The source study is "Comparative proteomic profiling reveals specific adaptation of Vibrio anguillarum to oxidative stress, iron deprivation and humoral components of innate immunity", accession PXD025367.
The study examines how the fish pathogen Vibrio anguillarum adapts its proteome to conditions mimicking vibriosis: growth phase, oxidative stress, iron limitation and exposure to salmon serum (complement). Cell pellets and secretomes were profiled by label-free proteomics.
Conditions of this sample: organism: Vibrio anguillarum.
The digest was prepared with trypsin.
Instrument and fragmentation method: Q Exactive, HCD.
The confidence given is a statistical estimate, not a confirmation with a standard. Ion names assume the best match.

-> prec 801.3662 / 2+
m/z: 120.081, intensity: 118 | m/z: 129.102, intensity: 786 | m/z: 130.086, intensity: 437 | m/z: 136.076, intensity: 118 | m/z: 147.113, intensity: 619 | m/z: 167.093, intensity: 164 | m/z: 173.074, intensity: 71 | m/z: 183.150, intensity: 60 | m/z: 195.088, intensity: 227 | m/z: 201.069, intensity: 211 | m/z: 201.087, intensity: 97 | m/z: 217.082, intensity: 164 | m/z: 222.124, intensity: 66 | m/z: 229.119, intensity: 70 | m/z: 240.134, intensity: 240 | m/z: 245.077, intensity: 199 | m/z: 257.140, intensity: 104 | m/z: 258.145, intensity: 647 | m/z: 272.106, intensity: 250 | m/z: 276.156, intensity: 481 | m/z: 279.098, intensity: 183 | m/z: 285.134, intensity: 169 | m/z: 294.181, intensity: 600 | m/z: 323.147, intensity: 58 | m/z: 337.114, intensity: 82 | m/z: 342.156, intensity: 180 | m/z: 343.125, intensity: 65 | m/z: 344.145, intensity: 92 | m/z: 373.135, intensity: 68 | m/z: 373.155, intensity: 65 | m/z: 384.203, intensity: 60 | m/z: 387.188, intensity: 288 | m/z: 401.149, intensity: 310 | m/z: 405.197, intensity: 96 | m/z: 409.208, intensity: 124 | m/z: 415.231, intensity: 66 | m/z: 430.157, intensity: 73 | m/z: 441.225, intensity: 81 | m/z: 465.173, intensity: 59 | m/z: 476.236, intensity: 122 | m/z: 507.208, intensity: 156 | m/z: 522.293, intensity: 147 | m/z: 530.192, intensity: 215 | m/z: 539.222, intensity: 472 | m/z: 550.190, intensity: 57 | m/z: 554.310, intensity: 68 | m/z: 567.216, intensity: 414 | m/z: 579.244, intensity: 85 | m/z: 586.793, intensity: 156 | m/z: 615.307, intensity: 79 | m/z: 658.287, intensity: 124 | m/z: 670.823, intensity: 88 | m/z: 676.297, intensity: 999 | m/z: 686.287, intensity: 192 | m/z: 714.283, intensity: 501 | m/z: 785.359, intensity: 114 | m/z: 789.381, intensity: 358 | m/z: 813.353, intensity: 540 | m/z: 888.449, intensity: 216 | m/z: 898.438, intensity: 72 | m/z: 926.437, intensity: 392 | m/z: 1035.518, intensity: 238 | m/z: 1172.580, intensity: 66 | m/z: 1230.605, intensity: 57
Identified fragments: 147.113 -> y1 +K, 276.156 -> y2 +E, 405.197 -> y3 +E, 476.236 -> y4 +A, 579.244 -> y5 +C, 676.297 -> y6 +P, 789.381 -> y7 +L, 888.449 -> y8 +V, 1035.518 -> y9 +F, 1172.580 -> y10 +H, 586.793 -> y10(2+), 615.307 -> y11(2+) +G, 245.077 -> b2 +DE, 373.135 -> b3 +Q, 430.157 -> b4 +G, 567.216 -> b5 +H, 714.283 -> b6 +F, 813.353 -> b7 +V, 926.437 -> b8 +L, 129.102 -> y1-H2O, 130.086 -> y1-NH3, 258.145 -> y2-H2O, 387.188 -> y3-H2O, 658.287 -> y6-H2O, 670.823 -> y12-NH3(2+), 550.190 -> b5-NH3, 217.082 -> a2, 539.222 -> a5, 686.287 -> a6, 785.359 -> a7, 898.438 -> a8, 167.093 -> internal GH-CO, 173.074 -> internal PC-CO, 195.088 -> internal GH, 201.069 -> internal PC, 201.087 -> internal AE, 257.140 -> internal HF-CO, 272.106 -> internal PCA, 285.134 -> internal HF, 323.147 -> internal QGH, 342.156 -> internal GHF, 384.203 -> internal HFV, 401.149 -> internal PCAE, 441.225 -> internal GHFV, 530.192 -> internal PCAEE, 120.081 -> imm F
Ranked matches:
1. DEQGHFVLPCAEEK [near certain, 99%]
Calculated mass: 1600.7192 Da
Matched intensity: 83%
Cleavages seen: 12 of 13